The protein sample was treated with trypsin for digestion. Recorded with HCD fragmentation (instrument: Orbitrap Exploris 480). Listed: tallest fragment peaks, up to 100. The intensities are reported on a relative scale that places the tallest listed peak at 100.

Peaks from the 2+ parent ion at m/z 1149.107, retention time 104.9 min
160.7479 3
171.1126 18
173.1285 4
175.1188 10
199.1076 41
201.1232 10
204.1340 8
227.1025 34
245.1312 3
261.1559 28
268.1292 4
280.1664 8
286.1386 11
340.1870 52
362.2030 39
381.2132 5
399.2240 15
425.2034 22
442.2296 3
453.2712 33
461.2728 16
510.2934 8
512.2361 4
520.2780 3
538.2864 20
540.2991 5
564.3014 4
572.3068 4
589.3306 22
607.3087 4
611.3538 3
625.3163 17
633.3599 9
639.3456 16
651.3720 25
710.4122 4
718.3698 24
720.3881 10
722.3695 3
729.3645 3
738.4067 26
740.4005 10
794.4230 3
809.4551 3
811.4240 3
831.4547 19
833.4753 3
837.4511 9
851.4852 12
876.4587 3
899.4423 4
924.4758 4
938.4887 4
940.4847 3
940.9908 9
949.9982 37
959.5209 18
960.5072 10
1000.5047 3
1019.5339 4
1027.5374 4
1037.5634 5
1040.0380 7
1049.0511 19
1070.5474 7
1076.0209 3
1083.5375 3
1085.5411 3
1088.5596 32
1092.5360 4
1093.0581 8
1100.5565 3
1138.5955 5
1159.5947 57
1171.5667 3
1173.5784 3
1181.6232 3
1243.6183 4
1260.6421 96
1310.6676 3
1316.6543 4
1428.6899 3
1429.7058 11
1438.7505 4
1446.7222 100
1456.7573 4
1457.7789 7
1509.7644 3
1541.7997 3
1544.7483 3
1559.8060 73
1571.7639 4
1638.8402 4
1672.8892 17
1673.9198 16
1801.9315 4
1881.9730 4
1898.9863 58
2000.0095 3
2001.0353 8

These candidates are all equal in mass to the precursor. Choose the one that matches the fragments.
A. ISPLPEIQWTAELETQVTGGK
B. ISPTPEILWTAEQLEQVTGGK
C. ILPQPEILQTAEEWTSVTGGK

It is B, ISPTPEILWTAEQLEQVTGGK.

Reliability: 99%
Annotation:
- internal-PT-CO, 171.1126
- a2, 173.1285
- internal-PT, 199.1076
- b2, 201.1232
- y2, 204.1340
- internal-PE, 227.1025
- y3, 261.1559
- internal-SPT-H2O, 268.1292
- b3-H2O, 280.1664
- internal-SPT, 286.1386
- internal-PEI, 340.1870
- y4, 362.2030
- b4-H2O, 381.2132
- b4, 399.2240
- internal-PTPE, 425.2034
- internal-AEQL, 442.2296
- internal-PEIL, 453.2712
- y5, 461.2728
- internal-PTPEI, 538.2864
- y6-NH3, 572.3068
- y6, 589.3306
- b6-H2O, 607.3087
- b6, 625.3163
- internal-PEILW, 639.3456
- internal-PTPEIL, 651.3720
- a7, 710.4122
- y7, 718.3698
- b7-H2O, 720.3881
- b7, 738.4067
- internal-PEILWT, 740.4005
- y8, 831.4547
- b8-H2O, 833.4753
- b8, 851.4852
- y17-H2O 2+, 940.9908
- y17 2+, 949.9982
- y9, 959.5209
- b9, 1037.5634
- y19-H2O 2+, 1040.0380
- y19 2+, 1049.0511
- y10-H2O, 1070.5474
- y10, 1088.5596
- y11, 1159.5947
- y12-NH3, 1243.6183
- y12, 1260.6421
- y13-NH3, 1429.7058
- y13, 1446.7222
- y14-H2O, 1541.7997
- y14, 1559.8060
- y15, 1672.8892
- y16, 1801.9315
- y17-NH3, 1881.9730
- y17, 1898.9863